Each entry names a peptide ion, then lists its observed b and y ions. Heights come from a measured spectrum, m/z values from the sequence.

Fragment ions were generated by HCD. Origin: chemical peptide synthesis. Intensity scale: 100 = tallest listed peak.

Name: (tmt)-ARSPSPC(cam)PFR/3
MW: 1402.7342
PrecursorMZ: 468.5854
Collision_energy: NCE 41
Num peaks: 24
175.119 100 y1
210.124 2 y3(2+)
229.158 51 b2(2+)
272.674 10 b3(2+)
301.207 20 b1
321.200 2 b4(2+)
322.187 5 y2
338.665 12 y5(2+)
364.716 67 b5(2+)
413.243 6 b6(2+)
419.240 68 y3
457.308 7 b2
474.224 2 y8(2+)
493.258 49 b7(2+)
541.784 6 b8(2+)
552.274 2 y9(2+)
579.271 29 y4
615.319 6 b9(2+)
676.324 88 y5
728.425 6 b5
763.356 20 y6
860.408 32 y7
947.440 18 y8
985.509 2 b7

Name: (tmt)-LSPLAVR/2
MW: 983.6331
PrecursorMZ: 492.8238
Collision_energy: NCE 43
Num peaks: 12
175.119 100 y1
274.187 6 y2
278.184 1 y5(2+)
343.254 34 b1
345.224 6 y3
430.286 67 b2
458.309 3 y4
527.339 5 b3
555.361 17 y5
640.423 50 b4
642.393 24 y6
711.460 44 b5

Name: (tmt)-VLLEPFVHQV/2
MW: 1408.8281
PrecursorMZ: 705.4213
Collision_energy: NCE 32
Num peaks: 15
246.145 19 y2
329.239 19 b1
383.204 83 y3
442.323 17 b2
482.272 8 y4
555.407 24 b3
582.853 65 b8(2+)
646.882 59 b9(2+)
684.449 100 b4
726.393 13 y6
781.502 6 b5
928.570 46 b6
1027.639 72 b7
1081.604 2 y9
1164.698 7 b8

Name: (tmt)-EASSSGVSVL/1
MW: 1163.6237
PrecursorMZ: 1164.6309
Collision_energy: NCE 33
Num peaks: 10
231.170 14 y2
359.213 94 b1
430.250 71 b2
517.282 71 b3
604.314 59 b4
691.346 47 b5
748.367 100 b6
847.436 79 b7
934.468 55 b8
1033.536 12 b9

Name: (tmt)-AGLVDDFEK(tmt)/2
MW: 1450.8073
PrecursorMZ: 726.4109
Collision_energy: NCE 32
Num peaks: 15
301.207 47 b1
358.229 27 b2
376.276 58 y1
471.313 59 b3
505.318 17 y2
570.381 39 b4
652.387 100 y3
685.408 79 b5
767.414 72 y4
800.435 100 b6
882.441 41 y5
947.504 13 b7
981.509 34 y6
1076.546 32 b8
1151.615 35 y8

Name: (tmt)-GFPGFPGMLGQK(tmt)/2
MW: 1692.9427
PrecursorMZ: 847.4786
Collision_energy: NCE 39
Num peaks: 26
287.192 65 b1
376.276 41 y1
434.260 100 b2
480.281 11 y7(2+)
504.334 14 y2
531.313 5 b3
553.815 2 y8(2+)
561.356 54 y3
588.334 32 b4
630.852 6 y10(2+)
674.440 26 y4
704.386 2 y11(2+)
735.403 37 b5
805.480 11 y5
832.456 2 b6
862.502 13 y6
889.477 8 b7
959.555 82 y7
1020.517 9 b8
1106.623 8 y8
1133.602 6 b9
1163.644 7 y9
1190.623 3 b10
1260.697 33 y10
1318.682 3 b11
1407.766 3 y11

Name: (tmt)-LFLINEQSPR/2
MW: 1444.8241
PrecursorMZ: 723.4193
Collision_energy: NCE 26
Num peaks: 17
175.119 45 y1
272.172 17 y2
343.254 87 b1
359.204 7 y3
487.262 66 y4
490.323 50 b2
603.407 46 b3
616.305 6 y5
716.491 34 b4
730.348 29 y6
830.534 16 b5
843.432 34 y7
956.516 38 y8
959.576 47 b6
1103.584 100 y9
1174.667 34 b8
1271.720 21 b9

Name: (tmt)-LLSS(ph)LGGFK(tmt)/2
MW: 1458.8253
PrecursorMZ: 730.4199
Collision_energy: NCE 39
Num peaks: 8
343.254 100 b1
376.276 57 y1
456.338 53 b2
523.344 11 y2
543.370 20 b3
580.366 18 y3
637.387 36 y4
750.471 18 y5

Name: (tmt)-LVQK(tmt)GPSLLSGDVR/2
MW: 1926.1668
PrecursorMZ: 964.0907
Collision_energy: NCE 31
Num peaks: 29
175.119 12 y1
274.187 100 y2
343.254 10 b1
389.214 1 y3
442.323 9 b2
446.236 2 y4
533.268 2 y5
570.381 6 b3
646.352 2 y6
679.404 2 y11(2+)
697.960 3 b9(2+)
741.476 1 b10(2+)
743.433 5 y12(2+)
759.436 1 y7
792.967 8 y13(2+)
827.501 9 b12(2+)
877.035 6 b13(2+)
927.639 12 b4
943.521 6 y9
984.661 6 b5
1000.542 14 y10
1281.829 2 b8
1357.800 4 y11
1394.914 3 b9
1481.946 1 b10
1485.859 6 y12
1584.927 6 y13
1653.994 47 b12
1753.062 3 b13